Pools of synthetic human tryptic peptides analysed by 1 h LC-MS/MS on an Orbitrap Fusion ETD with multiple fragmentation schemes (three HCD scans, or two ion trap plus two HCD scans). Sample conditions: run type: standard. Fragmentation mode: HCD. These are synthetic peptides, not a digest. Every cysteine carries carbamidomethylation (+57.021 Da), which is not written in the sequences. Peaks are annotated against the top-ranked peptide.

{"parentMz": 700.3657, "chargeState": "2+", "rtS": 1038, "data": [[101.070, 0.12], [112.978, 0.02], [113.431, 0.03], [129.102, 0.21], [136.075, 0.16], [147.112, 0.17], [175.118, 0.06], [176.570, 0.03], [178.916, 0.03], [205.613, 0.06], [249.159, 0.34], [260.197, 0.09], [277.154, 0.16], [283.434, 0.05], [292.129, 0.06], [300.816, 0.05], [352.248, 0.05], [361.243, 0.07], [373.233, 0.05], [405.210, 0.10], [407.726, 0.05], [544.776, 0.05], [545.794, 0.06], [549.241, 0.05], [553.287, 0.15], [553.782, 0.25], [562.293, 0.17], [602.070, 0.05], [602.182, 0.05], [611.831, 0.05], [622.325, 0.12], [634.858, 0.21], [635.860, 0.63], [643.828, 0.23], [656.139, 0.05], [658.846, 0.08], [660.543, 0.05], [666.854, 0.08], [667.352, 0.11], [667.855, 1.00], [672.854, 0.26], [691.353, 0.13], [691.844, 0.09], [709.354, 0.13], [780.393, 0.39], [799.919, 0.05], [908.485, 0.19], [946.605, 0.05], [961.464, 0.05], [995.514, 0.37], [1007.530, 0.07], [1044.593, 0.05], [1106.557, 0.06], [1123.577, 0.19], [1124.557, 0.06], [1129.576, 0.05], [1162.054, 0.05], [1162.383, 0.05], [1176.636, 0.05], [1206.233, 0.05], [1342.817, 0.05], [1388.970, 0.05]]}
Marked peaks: y1 +K 147.112; y2 +L 260.197; y3 +T 361.243; y5 +TC 622.325; y6 +S 709.354; y7 +A 780.393; y8 +K 908.485; y9 +S 995.514; y10 +Q 1123.577; y10++ 562.293; y11++ +Y 643.828; b2 +LY 277.154; b3 +Q 405.210; y1-H2O 129.102; y10-NH3 1106.557; y10-H2O++ 553.287; y10-NH3++ 553.782; a2 249.159; precursor-H2O++ 691.353; precursor-NH3++ 691.844; int(YQ) 292.129; Imm-Q 101.070; Imm-Y 136.075
Peptide: LYQSKASTCTLK
Estimated confidence: firm
Next best: -
PTMs: only the fixed ones
Formula: C60H102N16O20S
Neutral mass: 1398.717 Da
Order not shown by the fragments: T8-C9